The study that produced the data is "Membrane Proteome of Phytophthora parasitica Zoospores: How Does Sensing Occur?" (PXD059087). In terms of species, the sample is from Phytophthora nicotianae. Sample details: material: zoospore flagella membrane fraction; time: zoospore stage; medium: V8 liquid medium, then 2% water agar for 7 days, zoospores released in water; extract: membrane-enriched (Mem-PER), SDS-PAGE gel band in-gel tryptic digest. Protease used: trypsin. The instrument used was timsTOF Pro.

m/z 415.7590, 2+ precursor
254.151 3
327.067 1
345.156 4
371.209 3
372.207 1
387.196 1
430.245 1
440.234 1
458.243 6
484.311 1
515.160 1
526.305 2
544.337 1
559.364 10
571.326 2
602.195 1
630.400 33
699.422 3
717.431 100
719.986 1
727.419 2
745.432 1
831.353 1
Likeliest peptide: LSAWLLK (99%)
Formula: C41H67N9O9
Share of listed intensity explained: 91%
Bond coverage: 5 of 6
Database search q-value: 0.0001
Measured neutral mass: 829.503 Da
Explained peaks: 254.151 = b3-H2O, 345.156 = internal SAW, 371.209 = internal AWL, 430.245 = a4, 440.234 = b4-H2O, 458.243 = b4, 559.364 = y4, 571.326 = b5, 630.400 = y5, 699.422 = y6-H2O, 717.431 = y6